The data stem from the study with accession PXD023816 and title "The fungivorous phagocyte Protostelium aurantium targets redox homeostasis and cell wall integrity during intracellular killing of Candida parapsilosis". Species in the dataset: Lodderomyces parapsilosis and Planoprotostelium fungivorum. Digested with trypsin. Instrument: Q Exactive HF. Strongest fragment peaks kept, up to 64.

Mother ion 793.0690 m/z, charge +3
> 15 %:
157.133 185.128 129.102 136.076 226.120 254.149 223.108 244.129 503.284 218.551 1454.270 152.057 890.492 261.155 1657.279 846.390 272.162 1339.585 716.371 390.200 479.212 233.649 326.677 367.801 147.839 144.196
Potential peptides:
- LASYLDKVQALEEANNDLENK - 0.90
Mods: none
Elemental formula: C102H165N27O38
Intensity explained: 60%
Backbone bonds with an ion: 7 of 20
Protein: Keratin, type I cytoskeletal 9 (KRT9, P35527)
Protein positions: 164-184
Observed mass: 2376.185 Da
Order taken from the database: L1-A2, Y4-V8, Q9-A14, N15-D17, N20-K21
What each peak is:
mz,ion
129.102,y1-H2O
136.076,imm. Y
157.133,a2
185.128,b2
244.129,y2-NH3
254.149,b3-H2O
261.155,y2
272.162,b3
390.200,y3
479.212,int. SYLD
503.284,y4
846.390,y7
890.492,b8